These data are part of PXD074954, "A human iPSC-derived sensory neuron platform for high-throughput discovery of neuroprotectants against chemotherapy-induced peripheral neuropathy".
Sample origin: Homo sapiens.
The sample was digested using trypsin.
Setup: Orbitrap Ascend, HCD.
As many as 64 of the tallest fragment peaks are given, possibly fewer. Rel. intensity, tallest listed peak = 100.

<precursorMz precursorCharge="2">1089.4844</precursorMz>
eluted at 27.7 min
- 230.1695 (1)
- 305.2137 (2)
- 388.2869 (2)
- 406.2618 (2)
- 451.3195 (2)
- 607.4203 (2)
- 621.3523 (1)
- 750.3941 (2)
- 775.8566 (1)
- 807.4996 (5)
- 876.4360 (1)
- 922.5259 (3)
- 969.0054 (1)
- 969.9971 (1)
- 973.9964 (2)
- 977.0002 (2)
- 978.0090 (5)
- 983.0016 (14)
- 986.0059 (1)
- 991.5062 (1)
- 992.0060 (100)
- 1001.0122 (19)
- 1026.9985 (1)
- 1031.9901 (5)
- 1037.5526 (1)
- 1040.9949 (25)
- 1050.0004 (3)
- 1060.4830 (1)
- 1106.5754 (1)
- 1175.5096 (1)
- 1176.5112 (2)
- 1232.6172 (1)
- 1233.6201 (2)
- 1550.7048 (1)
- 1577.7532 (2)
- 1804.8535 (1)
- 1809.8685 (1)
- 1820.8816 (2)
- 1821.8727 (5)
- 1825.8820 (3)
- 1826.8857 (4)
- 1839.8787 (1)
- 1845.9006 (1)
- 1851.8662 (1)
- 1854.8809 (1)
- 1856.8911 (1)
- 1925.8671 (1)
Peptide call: [TMTpro]-TSQEGS[Phospho]S[Phospho]DDAERK[TMTpro]
How sure: probable
Mods: a TMTpro tag on the N-terminus, phosphorylation on S6, phosphorylation on S7 and a TMTpro tag on K13 | Elemental formula: C69[13C]14H140N20[15N]4O39P2 | Monoisotopic mass: 2176.9536 Da | Error: +0.3 ppm | Intensity explained: 9% | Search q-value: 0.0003 | Protein: Transcriptional regulator ATRX (ATRX, P46100) | Protein positions: 870-882 | Organism: Homo sapiens | Neutral mass: 2176.954 Da
Assigned peaks: y1 +K[TMTpro] (451.32), y2 +R (607.42), y4 +AE (807.50), y5 +D (922.53), y6 +D (1037.55), b1 +[TMTpro]-T (406.26), b3 +SQ (621.35), b4 +E (750.39), y7-H3PO4 (1106.58), b6-H3PO4 (876.44), whole tag (305.21)